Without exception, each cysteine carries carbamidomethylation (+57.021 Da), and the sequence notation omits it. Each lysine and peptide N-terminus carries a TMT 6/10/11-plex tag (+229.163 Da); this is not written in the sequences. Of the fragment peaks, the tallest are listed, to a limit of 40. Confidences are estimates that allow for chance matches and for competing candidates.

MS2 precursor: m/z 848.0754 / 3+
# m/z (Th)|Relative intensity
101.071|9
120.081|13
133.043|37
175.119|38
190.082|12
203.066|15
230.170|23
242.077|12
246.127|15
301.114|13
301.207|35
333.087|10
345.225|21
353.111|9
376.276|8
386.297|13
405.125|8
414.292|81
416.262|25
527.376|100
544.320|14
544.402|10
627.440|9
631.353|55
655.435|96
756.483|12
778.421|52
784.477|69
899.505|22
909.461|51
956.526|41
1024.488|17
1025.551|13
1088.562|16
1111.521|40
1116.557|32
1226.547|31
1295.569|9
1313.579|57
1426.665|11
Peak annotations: 175.119: y1 +R; 345.225: y3 +GL; 416.262: y4 +A; 544.320: y5 +Q; 631.353: y6 +S; 778.421: y7 +F; 909.461: y8 +M; 1024.488: y9 +D; 1111.521: y10 +S; 1226.547: y11 +D; 1313.579: y12 +S; 1426.665: y13 +L; 301.207: b1 +A; 414.292: b2 +I; 527.376: b3 +L; 655.435: b4 +Q; 784.477: b5 +E; 899.505: b6 +N(deam); 956.526: b7 +G; 1116.557: b8 +C; 1295.569: y12-H2O; 386.297: a2; 627.440: a4; 756.483: a5; 1088.562: a8; 203.066: internal SD; 333.087: internal N(deam)GC; 405.125: internal SDSD; 101.071: Imm-Q; 120.081: Imm-F; 133.043: Imm-C(cam); 230.170: intact tag
Ranked matches:
* AILQEN(deam)GCLSDSDMFSQAGLR [very strong, 99%]
Mods: deamidation on N6; Precursor error: +0.1 ppm; Bonds covered: 19 of 20; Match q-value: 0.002; Protein match: Leucine-rich PPR motif-containing protein, mitochondrial (LRPPRC, P42704); Protein positions: 493-513; Organism: Homo sapiens

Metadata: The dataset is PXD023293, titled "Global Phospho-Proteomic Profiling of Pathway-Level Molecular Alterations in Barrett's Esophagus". Derived from Homo sapiens. Conditions of this sample: material: esophageal biopsy; multiplexed: Barrett's esophagus, paired adjacent normal and non-Barrett's control biopsies. Peptides were produced with trypsin as the protease. Data acquired on Q Exactive HF-X. These are deconvoluted peaks, so an ion of higher charge, the precursor included, can appear at its 1+ m/z.